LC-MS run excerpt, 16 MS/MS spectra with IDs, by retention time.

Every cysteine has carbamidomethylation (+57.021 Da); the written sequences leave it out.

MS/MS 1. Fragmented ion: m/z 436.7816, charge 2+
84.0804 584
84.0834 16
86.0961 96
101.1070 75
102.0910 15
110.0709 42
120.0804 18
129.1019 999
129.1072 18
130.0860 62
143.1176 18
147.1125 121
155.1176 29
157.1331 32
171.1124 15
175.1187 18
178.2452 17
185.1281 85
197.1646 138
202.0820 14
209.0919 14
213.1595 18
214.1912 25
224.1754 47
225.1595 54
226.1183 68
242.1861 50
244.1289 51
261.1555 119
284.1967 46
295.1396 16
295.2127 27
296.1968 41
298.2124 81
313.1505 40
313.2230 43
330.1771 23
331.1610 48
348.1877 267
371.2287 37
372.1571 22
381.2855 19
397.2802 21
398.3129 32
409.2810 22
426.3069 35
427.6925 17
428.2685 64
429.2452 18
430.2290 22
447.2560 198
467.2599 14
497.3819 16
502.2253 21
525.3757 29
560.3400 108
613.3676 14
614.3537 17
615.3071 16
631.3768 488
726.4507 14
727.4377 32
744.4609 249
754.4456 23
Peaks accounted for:
129.10  y1-H2O
84.08  Imm-K-NH3
631.38  y6
348.19  y3
744.46  y7
447.26  y4
147.11  y1
261.16  y2
560.34  y5
86.10  Imm-L/I
185.13  internal LA
298.21  internal LAI
101.11  a1
428.27  precursor-NH3++
130.09  y1-NH3
225.16  b2-NH3
244.13  y2-NH3
242.19  b2
331.16  y3-NH3
224.18  b2-H2O
284.20  internal AIV
313.22  b3
296.20  b3-NH3
371.23  internal AIVS
426.31  b4
398.31  a4
727.44  y7-NH3
157.13  internal LA-CO
525.38  b5
295.21  b3-H2O
214.19  a2
330.18  y3-H2O
430.23  y4-NH3
409.28  b4-NH3
397.28  internal LAIV
213.16  internal IV
429.25  y4-H2O
614.35  y6-NH3
497.38  a5
613.37  y6-H2O
726.45  b7
202.08  internal SN
Interpretation: KLAIVSNK (confidence 99%)
Formula: C39H73N11O11
Precursor mass error: -0.5 ppm

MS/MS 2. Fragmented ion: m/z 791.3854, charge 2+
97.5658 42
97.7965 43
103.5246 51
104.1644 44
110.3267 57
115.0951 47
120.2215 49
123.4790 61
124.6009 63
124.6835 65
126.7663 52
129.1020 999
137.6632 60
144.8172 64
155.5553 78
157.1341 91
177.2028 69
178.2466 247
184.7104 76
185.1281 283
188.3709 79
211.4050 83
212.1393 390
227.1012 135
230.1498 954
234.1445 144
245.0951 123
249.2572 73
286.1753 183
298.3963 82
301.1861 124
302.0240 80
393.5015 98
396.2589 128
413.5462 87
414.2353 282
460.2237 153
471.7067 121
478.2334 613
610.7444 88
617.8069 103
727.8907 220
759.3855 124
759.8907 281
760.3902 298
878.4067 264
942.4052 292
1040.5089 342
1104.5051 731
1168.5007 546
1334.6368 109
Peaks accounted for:
129.10  y1-H2O
1104.51  y10-CH4SO
478.23  y4
1168.50  y10
942.41  y8
185.13  b2
414.24  y4-CH4SO
878.41  y8-CH4SO
286.18  b3
460.22  y4-H2O
234.14  y2
396.26  b4-H2O
759.39  precursor-CH4SO++
301.19  internal ATK
471.71  y8++
157.13  a2
Interpretation: IATKPEPM(ox)GYPM(ox)SK (confidence 90%)
Formula: C69H112N16O22S2
Precursor mass error: -1.0 ppm

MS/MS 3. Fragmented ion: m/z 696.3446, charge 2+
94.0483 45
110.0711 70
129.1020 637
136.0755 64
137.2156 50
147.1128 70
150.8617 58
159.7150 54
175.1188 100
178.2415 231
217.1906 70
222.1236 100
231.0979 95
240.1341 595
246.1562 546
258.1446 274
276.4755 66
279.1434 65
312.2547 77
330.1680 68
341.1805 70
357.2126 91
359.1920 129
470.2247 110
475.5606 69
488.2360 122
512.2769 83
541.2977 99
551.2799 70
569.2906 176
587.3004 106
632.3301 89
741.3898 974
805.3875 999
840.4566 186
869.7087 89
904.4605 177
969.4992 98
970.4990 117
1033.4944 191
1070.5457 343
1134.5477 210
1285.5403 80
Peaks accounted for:
805.39  y7
741.39  y7-CH4SO
240.13  b2-H2O
246.16  y2
1070.55  y10-CH4SO
258.14  b2
1134.55  y10
1033.49  y9
840.46  y8-CH4SO
904.46  y8
569.29  b5-H2O
359.19  b3
488.24  b4
970.50  y9-CH4SO M+1
470.22  b4-H2O
587.30  b5
175.12  y1
969.50  y9-CH4SO
231.10  internal TE
341.18  b3-H2O
330.17  internal TEV
Interpretation: EKTEVPTM(ox)VDAR (confidence 99%)
Formula: C57H98N16O22S
Precursor mass error: -1.1 ppm

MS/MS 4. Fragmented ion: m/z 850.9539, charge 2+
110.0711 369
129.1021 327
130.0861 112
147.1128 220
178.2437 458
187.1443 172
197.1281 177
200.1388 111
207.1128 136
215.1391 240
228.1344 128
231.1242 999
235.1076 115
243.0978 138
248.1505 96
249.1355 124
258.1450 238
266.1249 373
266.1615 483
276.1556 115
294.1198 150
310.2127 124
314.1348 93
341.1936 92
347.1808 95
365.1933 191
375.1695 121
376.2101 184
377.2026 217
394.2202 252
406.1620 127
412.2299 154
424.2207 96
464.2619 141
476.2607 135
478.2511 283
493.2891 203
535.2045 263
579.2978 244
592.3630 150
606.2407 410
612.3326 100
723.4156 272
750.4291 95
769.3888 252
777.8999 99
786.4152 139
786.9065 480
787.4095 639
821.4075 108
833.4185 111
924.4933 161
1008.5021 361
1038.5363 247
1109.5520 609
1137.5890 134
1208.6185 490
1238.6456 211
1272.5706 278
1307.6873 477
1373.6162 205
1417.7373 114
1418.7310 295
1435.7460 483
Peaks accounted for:
787.41  y14++ M+1
1109.55  y10
1208.62  y11
266.16  b2
1435.75  y13
786.91  y14++
1307.69  y12
266.12  internal HQ
110.07  Imm-H
1008.50  y9
129.10  y1-H2O
1418.73  y13-NH3
478.25  y4
394.22  b3
769.39  b14-NH3++
579.30  y5
215.14  internal LT
258.15  y2-H2O
147.11  y1
377.20  y3
493.29  b4
365.19  internal HQV
376.21  b3-H2O
197.13  internal LT-H2O
187.14  internal LT-CO
592.36  b5
464.26  internal HQVV
476.26  b4-NH3
228.13  internal QV
249.14  b2-NH3
375.17  internal CLT
276.16  y2
1417.74  y13-H2O
130.09  y1-NH3
200.14  internal QV-CO
612.33  b11++
777.90  b14++
248.15  b2-H2O
750.43  b7
Interpretation: KHQVVTGVCLTTTEK (confidence 99%)
Formula: C72H125N21O24S
Precursor mass error: +0.3 ppm
Protein: dTTP/UTP pyrophosphatase (maf, A0A2M8TJF2)

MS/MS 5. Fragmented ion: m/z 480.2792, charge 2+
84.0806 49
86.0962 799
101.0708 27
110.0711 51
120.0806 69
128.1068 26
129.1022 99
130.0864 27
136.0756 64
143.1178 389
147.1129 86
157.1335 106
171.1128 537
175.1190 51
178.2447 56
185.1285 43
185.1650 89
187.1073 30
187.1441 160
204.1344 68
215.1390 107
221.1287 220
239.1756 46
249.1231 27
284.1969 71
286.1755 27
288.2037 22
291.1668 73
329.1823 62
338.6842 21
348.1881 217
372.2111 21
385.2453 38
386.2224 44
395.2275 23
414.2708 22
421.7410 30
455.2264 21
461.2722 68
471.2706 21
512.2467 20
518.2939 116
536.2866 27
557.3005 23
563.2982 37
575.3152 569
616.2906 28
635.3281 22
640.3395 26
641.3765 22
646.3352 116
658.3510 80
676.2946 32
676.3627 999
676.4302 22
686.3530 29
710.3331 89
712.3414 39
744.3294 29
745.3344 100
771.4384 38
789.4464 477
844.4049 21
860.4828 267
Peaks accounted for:
676.36  y8
86.10  Imm-L/I
575.32  y7
171.11  b2
789.45  y9
143.12  a2
860.48  y10
348.19  y4
187.14  internal IT-CO
518.29  y6
215.14  internal IT
157.13  internal AI-CO
129.10  y1-H2O
147.11  y1
658.35  y8-H2O
291.17  y3
284.20  b3
204.13  y2
461.27  y5
329.18  internal ITGG
84.08  Imm-K-NH3
386.22  y9-H2O++
185.13  internal AI
385.25  b4
771.44  y9-H2O
187.11  y2-NH3
421.74  y10-H2O++
130.09  y1-NH3
286.18  internal AIT
557.30  y7-H2O
395.23  y9++
471.27  precursor-H2O++
338.68  y8++
Interpretation: VAITGGIGSGK (confidence 99%)
Formula: C41H74N12O14
Precursor mass error: -0.9 ppm
Protein: Dephospho-CoA kinase (coaE, A0AAJ3RTV6)

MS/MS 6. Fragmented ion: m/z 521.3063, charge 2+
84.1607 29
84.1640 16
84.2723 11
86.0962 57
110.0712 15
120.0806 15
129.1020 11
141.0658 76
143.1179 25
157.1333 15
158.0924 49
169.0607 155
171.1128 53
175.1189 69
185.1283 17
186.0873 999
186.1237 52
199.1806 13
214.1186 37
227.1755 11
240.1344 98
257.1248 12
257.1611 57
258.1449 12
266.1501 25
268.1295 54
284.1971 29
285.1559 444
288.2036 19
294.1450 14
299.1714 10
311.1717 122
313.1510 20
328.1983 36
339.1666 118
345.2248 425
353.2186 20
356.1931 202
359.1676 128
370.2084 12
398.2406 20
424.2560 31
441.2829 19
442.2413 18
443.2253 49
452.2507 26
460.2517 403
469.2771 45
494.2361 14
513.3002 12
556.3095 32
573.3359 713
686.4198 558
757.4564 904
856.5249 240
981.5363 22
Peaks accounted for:
186.09  b2
757.46  y7
573.34  y5
686.42  y6
285.16  b3
345.22  y3
460.25  y4
856.52  y8
356.19  b4
169.06  b2-NH3
339.17  b4-NH3
175.12  y1
257.16  a3
86.10  Imm-L/I
268.13  b3-NH3
171.11  internal VA
186.12  internal NV-CO
443.23  y4-NH3
158.09  a2
469.28  b5
214.12  internal NV
328.20  y3-NH3
556.31  y5-NH3
284.20  internal VAI
452.25  b5-NH3
143.12  internal VA-CO
398.24  internal NVAI
441.28  a5
288.20  y2
442.24  y4-H2O
185.13  internal AI
157.13  internal AI-CO
199.18  internal IL-CO
227.18  internal IL
Interpretation: ANVAILDGIR (confidence 99%)
Formula: C45H80N14O14
Precursor mass error: +0.2 ppm
Protein: Ribosome-recycling factor (frr, A0A0H5B560)

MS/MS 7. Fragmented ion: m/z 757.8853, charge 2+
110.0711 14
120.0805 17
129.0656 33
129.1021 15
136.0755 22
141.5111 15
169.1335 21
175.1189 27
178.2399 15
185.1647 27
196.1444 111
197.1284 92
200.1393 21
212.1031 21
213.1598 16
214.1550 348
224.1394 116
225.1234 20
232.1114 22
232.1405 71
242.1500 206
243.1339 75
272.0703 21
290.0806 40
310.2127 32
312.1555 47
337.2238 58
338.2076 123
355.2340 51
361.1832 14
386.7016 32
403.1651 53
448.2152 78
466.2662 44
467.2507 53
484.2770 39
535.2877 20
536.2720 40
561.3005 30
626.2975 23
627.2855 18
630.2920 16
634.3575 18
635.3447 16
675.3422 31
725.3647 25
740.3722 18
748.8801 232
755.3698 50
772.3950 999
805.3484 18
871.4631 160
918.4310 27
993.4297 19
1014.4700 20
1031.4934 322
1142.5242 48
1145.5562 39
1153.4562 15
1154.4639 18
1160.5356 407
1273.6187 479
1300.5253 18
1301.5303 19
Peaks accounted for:
772.40  y7
1273.62  y11
1160.54  y10
214.16  a2
1031.49  y9
748.88  precursor-H2O++
242.15  b2
871.46  y8
338.21  b3-NH3
224.14  b2-H2O
197.13  internal VP
448.22  y4
243.13  internal IE
232.14  y2
337.22  b3-H2O
403.17  internal IEC
467.25  b4-NH3
355.23  b3
755.37  y7-NH3
1142.52  y10-H2O
466.27  b4-H2O
290.08  internal EC
484.28  b4
386.70  y7++
675.34  y6
561.30  y5
175.12  y1
725.36  b6-H2O
626.30  b5-H2O
272.07  internal EC-H2O
169.13  internal VP-CO
212.10  internal PN
1014.47  y9-NH3
225.12  b2-NH3
627.29  b5-NH3
361.18  y3
Interpretation: QIIECVPNISEGR (confidence 99%)
Formula: C63H107N19O22S
Precursor mass error: +0.1 ppm

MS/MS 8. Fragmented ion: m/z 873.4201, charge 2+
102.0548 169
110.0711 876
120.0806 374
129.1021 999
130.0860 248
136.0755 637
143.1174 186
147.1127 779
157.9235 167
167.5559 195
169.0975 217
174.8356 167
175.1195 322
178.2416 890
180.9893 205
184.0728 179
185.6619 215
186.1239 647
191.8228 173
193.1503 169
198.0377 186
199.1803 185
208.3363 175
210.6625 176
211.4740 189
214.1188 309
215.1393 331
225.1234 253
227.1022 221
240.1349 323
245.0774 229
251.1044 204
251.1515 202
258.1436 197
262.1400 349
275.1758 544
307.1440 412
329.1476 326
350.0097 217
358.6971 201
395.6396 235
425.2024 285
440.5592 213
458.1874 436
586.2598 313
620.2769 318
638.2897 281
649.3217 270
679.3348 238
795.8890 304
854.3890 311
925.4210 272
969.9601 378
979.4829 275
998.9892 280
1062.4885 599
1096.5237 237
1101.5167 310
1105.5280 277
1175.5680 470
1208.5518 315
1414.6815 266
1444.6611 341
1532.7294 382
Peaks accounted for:
129.10  y1-H2O
110.07  Imm-H
147.11  y1
186.12  a2
136.08  Imm-Y
1062.49  y9
1175.57  y10
458.19  b4
1532.73  y13
262.14  y2
329.15  b3
1208.55  b11
854.39  y7
214.12  b2
425.20  y3
979.48  b9
925.42  y8
130.09  y1-NH3
102.05  Imm-E
Interpretation: NVDEILHASNDLYDK (confidence 99%)
Formula: C75H116N20O28
Precursor mass error: -0.7 ppm

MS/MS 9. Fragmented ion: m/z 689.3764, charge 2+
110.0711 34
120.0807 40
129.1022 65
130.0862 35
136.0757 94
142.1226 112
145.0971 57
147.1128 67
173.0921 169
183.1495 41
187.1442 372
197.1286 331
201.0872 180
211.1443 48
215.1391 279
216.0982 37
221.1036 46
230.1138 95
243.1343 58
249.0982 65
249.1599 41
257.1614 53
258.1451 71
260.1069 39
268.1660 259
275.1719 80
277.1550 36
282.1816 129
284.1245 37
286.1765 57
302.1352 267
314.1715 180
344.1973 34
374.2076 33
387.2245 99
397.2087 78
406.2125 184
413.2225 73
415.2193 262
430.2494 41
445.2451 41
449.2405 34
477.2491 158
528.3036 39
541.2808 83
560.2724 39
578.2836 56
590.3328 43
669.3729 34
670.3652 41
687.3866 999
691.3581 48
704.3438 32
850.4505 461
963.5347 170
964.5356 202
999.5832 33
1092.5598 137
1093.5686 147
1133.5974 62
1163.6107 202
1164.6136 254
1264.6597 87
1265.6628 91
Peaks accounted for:
687.39  y6
850.45  y7
187.14  a2
197.13  b2-H2O
215.14  b2
302.14  internal TAE
415.22  b4
268.17  b3-H2O
1164.61  y10 M+1
964.54  y8 M+1
1163.61  y10
406.21  y3
201.09  internal AE
314.17  internal AEL
963.53  y8
173.09  internal TA
477.25  y4
282.18  internal PLA
387.22  a4
136.08  Imm-Y
1265.66  y11 M+1
1264.66  y11
541.28  internal PLAMQ
275.17  y2
397.21  b4-H2O
413.22  internal PLAM
258.15  y2-NH3
147.11  y1
129.10  y1-H2O
243.13  internal EL
286.18  b3
145.10  internal TA-CO
257.16  y2-H2O
211.14  internal PL
590.33  y5
249.16  internal LY-CO
183.15  internal PL-CO
445.25  internal YPLA
670.37  y6-NH3
528.30  b5
260.11  internal MQ
284.12  internal TAE-H2O
277.16  internal LY
130.09  y1-NH3
344.20  y6++
374.21  internal LYP
Interpretation: ITAELYPLAMQK (confidence 99%)
Formula: C63H104N14O18S
Precursor mass error: +0.6 ppm

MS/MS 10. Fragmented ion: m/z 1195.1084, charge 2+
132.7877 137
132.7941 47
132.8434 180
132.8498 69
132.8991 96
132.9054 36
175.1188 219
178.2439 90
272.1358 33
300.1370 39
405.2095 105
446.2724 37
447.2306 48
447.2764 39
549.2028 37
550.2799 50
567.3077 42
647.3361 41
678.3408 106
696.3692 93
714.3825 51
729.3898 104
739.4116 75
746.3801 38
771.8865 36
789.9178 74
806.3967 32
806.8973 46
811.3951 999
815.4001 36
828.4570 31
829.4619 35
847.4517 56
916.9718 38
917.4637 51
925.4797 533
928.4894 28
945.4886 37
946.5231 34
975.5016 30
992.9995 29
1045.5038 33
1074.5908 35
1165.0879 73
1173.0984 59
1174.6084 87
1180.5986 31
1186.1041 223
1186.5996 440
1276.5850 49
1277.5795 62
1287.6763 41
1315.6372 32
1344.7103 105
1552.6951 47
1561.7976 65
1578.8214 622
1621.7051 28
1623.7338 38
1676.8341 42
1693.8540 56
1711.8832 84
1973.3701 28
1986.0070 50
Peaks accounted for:
811.40  b7
1578.82  y14
925.48  y16++
1186.60  precursor-NH3++
1186.10  precursor-H2O++
175.12  y1
405.21  y3
1344.71  y12
696.37  b6
789.92  y14++
1561.80  y14-NH3
1693.85  y15
847.45  y7
806.90  b15-NH3++
1676.83  y15-NH3
647.34  y5
1287.68  y11
916.97  y16-NH3++
815.40  b15++
771.89  b14++
1074.59  y9
946.52  y8
272.14  internal DR
1045.50  b9
1315.64  b12
806.40  b15-H2O++
993.00  b18++
928.49  b17++
Interpretation: (pyro)-QLSLDRDPHGNVQVSLIETER (confidence 99%)
Formula: C101H165N31O36
Precursor mass error: -0.5 ppm
Protein: Pyrophosphate--fructose 6-phosphate 1-phosphotransferase (pfp, A0A2M8TLD3)

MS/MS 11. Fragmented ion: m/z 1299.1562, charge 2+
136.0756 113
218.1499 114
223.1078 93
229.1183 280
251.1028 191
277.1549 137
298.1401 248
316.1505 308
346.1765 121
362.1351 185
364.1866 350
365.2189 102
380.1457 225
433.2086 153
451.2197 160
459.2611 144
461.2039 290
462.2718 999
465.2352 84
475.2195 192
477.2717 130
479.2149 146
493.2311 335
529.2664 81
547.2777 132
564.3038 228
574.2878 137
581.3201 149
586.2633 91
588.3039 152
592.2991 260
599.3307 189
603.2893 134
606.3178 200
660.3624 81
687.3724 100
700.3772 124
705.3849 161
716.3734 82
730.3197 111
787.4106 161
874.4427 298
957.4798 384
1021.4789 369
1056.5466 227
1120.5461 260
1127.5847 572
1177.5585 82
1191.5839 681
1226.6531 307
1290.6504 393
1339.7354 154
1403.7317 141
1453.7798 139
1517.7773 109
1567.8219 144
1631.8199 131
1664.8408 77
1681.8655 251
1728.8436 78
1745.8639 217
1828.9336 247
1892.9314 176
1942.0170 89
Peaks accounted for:
462.27  y4
1191.58  y11
1127.58  y11-CH4SO
1290.65  y12
957.48  y9-CH4SO
1021.48  y9
364.19  internal SYL
493.23  internal ESYL
316.15  b3
1226.65  y12-CH4SO
874.44  y8
461.20  b4-H2O
229.12  b2
592.30  b5
1120.55  y10
1681.87  y16-CH4SO
298.14  b3-H2O
1828.93  y17-CH4SO
564.30  a5
1056.55  y10-CH4SO
380.15  internal ESY
1745.86  y16
251.10  internal SY
599.33  y5
362.14  internal ESY-H2O
1892.93  y17
705.38  b6
787.41  y7
451.22  a4
1339.74  y13-CH4SO
479.21  b4
1567.82  y15-CH4SO
1403.73  y13
1453.78  y14-CH4SO
277.15  internal YL
574.29  b5-H2O
1631.82  y15
477.27  internal SYLL
700.38  y6
346.18  internal SYL-H2O
218.15  y2
136.08  Imm-Y
1517.78  y14
365.22  y3
687.37  b6-H2O
223.11  internal SY-CO
1942.02  y18-CH4SO
1177.56  b10-NH3
1728.84  y16-NH3
Interpretation: VESYLLFNNNLVAVM(ox)SSTHPFAK (confidence 99%)
Formula: C118H181N29O35S
Precursor mass error: -0.7 ppm

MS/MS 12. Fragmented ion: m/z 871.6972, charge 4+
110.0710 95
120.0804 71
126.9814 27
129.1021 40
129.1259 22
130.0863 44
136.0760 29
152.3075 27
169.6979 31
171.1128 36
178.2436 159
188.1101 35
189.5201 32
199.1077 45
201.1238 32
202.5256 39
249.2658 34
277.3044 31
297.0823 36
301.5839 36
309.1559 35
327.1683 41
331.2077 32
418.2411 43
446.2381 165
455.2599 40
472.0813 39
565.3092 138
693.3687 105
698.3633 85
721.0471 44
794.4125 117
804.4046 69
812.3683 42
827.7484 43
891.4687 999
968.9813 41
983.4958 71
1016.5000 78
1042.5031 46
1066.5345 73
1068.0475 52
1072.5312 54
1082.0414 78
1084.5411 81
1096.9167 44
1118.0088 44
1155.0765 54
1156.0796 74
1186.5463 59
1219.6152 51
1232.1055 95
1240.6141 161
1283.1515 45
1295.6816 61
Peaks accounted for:
891.47  y8
446.24  y8++
1240.61  b23++
565.31  y5
794.41  y7
693.37  y6
110.07  Imm-H
1232.11  b23-NH3++
698.36  b6
1084.54  b10
1016.50  b19-NH3++
1066.53  b10-H2O
983.50  b9
120.08  Imm-F
1155.08  b21++
199.11  internal TP
418.24  y4
327.17  internal PTQ
171.11  internal GL
309.16  internal PTQ-H2O
331.21  y3
201.12  b2
Interpretation: LSNVFHGVETPINVDTHTSLFNGLPTQFSVGR (confidence 90%)
Formula: C156H239N43O48
Precursor mass error: +0.4 ppm

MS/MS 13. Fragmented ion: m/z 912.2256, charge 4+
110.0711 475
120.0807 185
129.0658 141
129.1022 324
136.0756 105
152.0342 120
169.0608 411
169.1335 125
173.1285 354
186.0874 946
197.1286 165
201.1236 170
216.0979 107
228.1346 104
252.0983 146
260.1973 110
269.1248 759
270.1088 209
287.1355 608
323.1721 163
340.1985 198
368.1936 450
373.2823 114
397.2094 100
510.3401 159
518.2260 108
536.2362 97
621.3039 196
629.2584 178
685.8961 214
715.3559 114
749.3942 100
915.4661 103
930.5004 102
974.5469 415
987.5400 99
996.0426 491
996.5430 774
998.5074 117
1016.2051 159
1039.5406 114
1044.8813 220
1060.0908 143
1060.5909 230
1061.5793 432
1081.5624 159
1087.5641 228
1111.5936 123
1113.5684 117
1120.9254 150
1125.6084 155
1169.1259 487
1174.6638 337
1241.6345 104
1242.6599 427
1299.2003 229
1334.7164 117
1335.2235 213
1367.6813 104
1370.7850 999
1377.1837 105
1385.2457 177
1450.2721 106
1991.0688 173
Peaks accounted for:
1370.79  y12
186.09  b2
996.54  y18++ M+1
269.12  b3-H2O
287.14  b3
996.04  y18++
1169.13  y21++
110.07  Imm-H
368.19  b4-H2O
1061.58  y9
1242.66  y22++
974.55  y8
169.06  b2-NH3
173.13  internal TV-CO
1174.66  y10
129.10  y1-H2O
1060.59  y19++ M+1
1299.20  y23++
1087.56  y29+++
1044.88  y28+++
685.90  y12++
1335.22  y24++ M+1
270.11  b3-NH3
621.30  internal PGEISH
120.08  Imm-F
1385.25  y25++
1991.07  y18
201.12  internal TV
197.13  internal PV
510.34  y4
1125.61  y20++
1060.09  y19++
169.13  internal PV-CO
1334.72  y24++
715.36  internal PFGYHI
373.28  y3
260.20  y2
216.10  internal QS
136.08  Imm-Y
228.13  internal VQ
397.21  internal PGEI
Interpretation: GQTVQSFETALFSMKPGEISHPVLSPFGYHIIK (confidence 99%)
Formula: C169H257N41O47S
Precursor mass error: +0.9 ppm

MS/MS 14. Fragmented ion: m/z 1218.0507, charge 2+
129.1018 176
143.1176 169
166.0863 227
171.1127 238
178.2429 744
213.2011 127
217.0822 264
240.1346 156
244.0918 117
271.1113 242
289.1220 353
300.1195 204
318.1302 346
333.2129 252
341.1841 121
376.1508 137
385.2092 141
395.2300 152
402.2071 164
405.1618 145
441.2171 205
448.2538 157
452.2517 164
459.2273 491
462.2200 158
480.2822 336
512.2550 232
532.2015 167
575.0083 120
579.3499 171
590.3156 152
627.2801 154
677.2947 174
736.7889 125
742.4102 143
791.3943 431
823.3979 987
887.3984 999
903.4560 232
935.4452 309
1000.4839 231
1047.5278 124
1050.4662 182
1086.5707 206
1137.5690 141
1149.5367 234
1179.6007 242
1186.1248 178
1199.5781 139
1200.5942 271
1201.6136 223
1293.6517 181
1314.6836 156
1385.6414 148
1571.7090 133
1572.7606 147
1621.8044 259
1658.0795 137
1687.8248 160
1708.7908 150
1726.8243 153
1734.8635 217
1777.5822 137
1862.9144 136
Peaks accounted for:
887.40  y7
823.40  y7-CH4SO
171.11  b2
512.26  y4
1000.48  y8
129.10  y1-H2O
143.12  a2
448.25  y4-CH4SO
627.28  y5
1385.64  y11
1199.58  y10
1571.71  y13
341.18  b4-H2O
Interpretation: AVTSTDAMSADWAQLPYDFM(ox)AK (confidence 90%)
Formula: C107H159N25O36S2
Precursor mass error: +1.9 ppm
Protein: GMP synthase [glutamine-hydrolyzing] (guaA, A0A2D3LLC2)
Likely interfering peptide: GIGSINAGGSPLYVVDGSPFDGDIK, 2+, precursor 1218.11. Ions: y7 791.39, y9 935.45, y11 1149.54, y15 1621.80

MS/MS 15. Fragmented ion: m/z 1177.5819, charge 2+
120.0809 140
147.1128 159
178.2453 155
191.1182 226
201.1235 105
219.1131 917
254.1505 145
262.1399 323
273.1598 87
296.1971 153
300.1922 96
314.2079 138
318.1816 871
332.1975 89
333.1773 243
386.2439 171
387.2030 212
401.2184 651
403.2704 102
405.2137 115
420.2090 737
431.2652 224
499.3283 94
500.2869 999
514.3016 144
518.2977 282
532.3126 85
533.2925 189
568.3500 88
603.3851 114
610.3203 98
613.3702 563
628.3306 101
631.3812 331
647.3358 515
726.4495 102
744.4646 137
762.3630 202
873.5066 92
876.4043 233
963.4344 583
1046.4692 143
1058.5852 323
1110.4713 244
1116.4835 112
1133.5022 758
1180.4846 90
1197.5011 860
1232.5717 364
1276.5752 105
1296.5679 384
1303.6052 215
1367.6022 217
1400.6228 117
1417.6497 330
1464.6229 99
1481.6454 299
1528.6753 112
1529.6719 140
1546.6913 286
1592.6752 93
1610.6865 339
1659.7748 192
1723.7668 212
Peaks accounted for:
500.29  b5-H2O
219.11  b2
318.18  b3
1197.50  y11
1133.50  y11-CH4SO
420.21  y4
963.43  y9
613.37  b6-H2O
647.34  y6
1296.57  y12
1232.57  y12-CH4SO
1610.69  y15
631.38  b6
1417.65  y14-CH4SO
262.14  y2
1058.59  b10
1481.65  y14
1546.69  y15-CH4SO
518.30  b5
1110.47  y10
333.18  y3
876.40  y8
191.12  a2
431.27  b4
1367.60  y13
1303.61  y13-CH4SO
1723.77  y16
762.36  y7
1659.77  y16-CH4SO
533.29  y5
147.11  y1
296.20  internal LSL-H2O
1046.47  y10-CH4SO
120.08  Imm-F
314.21  internal LSL
744.46  b7
603.39  a6
201.12  internal LS
726.45  b7-H2O
403.27  a4
1464.62  y14-NH3
300.19  internal VLS
1592.68  y15-H2O
873.51  b8
1180.48  y11-NH3
Interpretation: AFVLSLIENAVSM(ox)SNDNLSADK (confidence 99%)
Formula: C100H164N26O37S
Precursor mass error: +0.9 ppm

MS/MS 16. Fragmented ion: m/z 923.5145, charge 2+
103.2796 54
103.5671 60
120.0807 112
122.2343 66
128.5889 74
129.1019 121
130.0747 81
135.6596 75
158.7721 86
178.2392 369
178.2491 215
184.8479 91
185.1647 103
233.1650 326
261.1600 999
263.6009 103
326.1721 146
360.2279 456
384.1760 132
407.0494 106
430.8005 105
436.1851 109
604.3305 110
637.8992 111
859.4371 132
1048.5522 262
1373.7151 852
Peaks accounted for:
261.16  b2
1373.72  y12
360.23  b3
233.17  a2
1048.55  y9
326.17  internal LPD
129.10  y1-H2O
120.08  Imm-F
604.33  y5
Interpretation: LFVLPDITTELSQLEK (confidence 90%)
Formula: C85H140N18O27
Precursor mass error: +0.5 ppm
Protein: Protein translocase subunit SecA (secA, A0A0T7APW0)

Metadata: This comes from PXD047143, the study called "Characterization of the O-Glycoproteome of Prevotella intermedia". Organism(s): Prevotella intermedia ATCC 25611 = DSM 20706. For digestion, trypsin was used. Instrument: Orbitrap Fusion Lumos; fragmentation: HCD.